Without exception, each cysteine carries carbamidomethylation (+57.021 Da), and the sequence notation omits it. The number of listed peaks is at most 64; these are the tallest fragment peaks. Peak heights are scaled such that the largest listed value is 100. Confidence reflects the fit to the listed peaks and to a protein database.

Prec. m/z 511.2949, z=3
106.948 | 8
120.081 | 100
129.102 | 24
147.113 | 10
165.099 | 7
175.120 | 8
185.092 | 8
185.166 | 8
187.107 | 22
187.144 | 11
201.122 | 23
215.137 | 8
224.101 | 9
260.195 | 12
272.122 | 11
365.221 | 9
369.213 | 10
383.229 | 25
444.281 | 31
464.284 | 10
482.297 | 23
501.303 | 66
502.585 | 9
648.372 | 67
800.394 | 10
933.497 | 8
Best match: ITVSVVGDLFGPSLK
Certainty: 99%
Runners-up: none
Elemental formula: C71H118N16O21
Calculated monoisotopic mass: 1530.8657 Da
Precursor mass error: -1.9 ppm
Explained intensity: 84%
Backbone bonds with an ion: 7 of 14
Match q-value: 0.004
From protein: Uncharacterized protein (DPMN_108715, A0A9D4K9F4)
Taxon: Dreissena polymorpha
Measured neutral mass: 1530.863 Da
Ions assigned:
106.948 | 8 [unassigned]
120.081 | 100 [imm. F]
129.102 | 24 [y1-H2O]
147.113 | 10 [y1]
165.099 | 7 [unassigned]
175.120 | 8 [unassigned]
185.092 | 8 [PS internal]
185.166 | 8 [unassigned]
187.107 | 22 [VS internal]
187.144 | 11 [a2]
201.122 | 23 [TV internal]
215.137 | 8 [b2]
224.101 | 9 [unassigned]
260.195 | 12 [y2]
272.122 | 11 [VGD internal]
365.221 | 9 [unassigned]
369.213 | 10 [unassigned]
383.229 | 25 [b4-H2O]
444.281 | 31 [y4]
464.284 | 10 [unassigned]
482.297 | 23 [b5-H2O]
501.303 | 66 [y5]
502.585 | 9 [unassigned]
648.372 | 67 [y6]
800.394 | 10 [unassigned]
933.497 | 8 [y9]

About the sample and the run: The sample was sourced from Dreissena polymorpha. Protein digestion was performed with trypsin. Which instrument? Q Exactive HF.